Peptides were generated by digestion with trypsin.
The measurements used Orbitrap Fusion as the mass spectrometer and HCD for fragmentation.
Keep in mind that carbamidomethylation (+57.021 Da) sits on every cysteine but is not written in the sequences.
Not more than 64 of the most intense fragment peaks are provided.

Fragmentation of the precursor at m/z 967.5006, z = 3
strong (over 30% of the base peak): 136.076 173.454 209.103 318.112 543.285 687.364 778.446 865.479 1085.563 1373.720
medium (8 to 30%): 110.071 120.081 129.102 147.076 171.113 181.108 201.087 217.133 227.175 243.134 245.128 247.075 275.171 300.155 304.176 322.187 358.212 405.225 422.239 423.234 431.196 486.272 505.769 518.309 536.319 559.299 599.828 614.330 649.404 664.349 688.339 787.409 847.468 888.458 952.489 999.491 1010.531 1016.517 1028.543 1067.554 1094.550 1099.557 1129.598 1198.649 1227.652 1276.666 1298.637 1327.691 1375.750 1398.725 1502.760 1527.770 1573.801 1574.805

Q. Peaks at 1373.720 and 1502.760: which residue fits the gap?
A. The gap comes to 129.040. The residue that fits is glutamate (E), residue mass 129.043.

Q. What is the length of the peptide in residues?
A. 25 residues.

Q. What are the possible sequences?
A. HALTLLESYGLEAEPFLQTVEHFKQ
Est. probability: 99%

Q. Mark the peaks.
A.
110.071 → Imm-H
120.081 → Imm-F
136.076 → Imm-Y
147.076 → y1
171.113 → GL internal
181.108 → a2
201.087 → EA internal
209.103 → b2
217.133 → PF-CO internal
227.175 → LL internal
243.134 → LE internal
245.128 → PF internal
275.171 → y2
300.155 → GLE internal
304.176 → b3-H2O
322.187 → b3
358.212 → PFL internal
405.225 → b4-H2O
422.239 → y3
423.234 → b4
486.272 → PFLQ internal
505.769 → b9-H2O++
518.309 → b5-H2O
536.319 → b5
543.285 → b10++
559.299 → y4
599.828 → b11++
649.404 → b6
664.349 → b12++
687.364 → y11++
688.339 → y5
778.446 → b7
787.409 → y6
847.468 → b8-H2O
865.479 → b8
888.458 → y7
999.491 → y8-NH3
1010.531 → b9-H2O
1016.517 → y8
1028.543 → b9
1067.554 → b10-H2O
1085.563 → b10
1129.598 → y9
1198.649 → b11
1276.666 → y10
1327.691 → b12
1373.720 → y11
1398.725 → b13
1502.760 → y12
1527.770 → b14
1573.801 → y13
1574.805 → y13 isotope

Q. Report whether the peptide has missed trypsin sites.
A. 1 found, after K24.